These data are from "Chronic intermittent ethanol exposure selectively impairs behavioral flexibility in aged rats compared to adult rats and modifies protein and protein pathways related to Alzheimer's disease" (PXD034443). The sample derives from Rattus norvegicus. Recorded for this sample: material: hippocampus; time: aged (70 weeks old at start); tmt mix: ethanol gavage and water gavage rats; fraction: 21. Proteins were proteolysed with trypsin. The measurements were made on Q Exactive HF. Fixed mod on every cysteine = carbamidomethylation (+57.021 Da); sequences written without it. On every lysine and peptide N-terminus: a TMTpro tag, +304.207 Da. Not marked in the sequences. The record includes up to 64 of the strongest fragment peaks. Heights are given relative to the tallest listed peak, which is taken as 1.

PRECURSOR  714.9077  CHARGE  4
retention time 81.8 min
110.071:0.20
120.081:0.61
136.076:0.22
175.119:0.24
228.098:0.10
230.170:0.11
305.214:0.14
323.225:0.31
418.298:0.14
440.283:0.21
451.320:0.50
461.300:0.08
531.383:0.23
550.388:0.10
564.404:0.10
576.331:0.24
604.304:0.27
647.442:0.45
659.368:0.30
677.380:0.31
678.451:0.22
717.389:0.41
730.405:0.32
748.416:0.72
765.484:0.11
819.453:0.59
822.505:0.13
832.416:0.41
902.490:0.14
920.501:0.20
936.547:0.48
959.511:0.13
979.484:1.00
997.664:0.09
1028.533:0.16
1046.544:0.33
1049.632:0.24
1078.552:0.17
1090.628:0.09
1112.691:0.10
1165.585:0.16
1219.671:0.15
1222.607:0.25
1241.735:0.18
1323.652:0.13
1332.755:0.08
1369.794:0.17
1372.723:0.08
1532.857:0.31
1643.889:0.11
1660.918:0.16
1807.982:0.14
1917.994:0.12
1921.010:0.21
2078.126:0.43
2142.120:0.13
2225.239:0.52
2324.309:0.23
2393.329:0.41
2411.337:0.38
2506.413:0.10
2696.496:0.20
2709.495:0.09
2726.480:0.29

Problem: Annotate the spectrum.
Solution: 120.081 = imm(F), 136.076 = imm(Y), 305.214 = whole tag, 418.298 = b(1), 451.320 = y(1), 531.383 = b(2), 678.451 = b(3), 765.484 = b(4), 822.505 = b(5), 936.547 = b(6), 997.664 = y(3), 1049.632 = b(7), 1112.691 = y(4), 1241.735 = y(5), 1369.794 = y(6), 1532.857 = y(7), 1643.889 = y(8)-NH3, 1660.918 = y(8), 1807.982 = y(9)

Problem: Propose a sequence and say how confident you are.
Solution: IIFSGNLFQYQEDNKK
Chance of being right: 99%

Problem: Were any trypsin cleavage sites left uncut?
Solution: Cleavage was missed after K15, for a total of 1.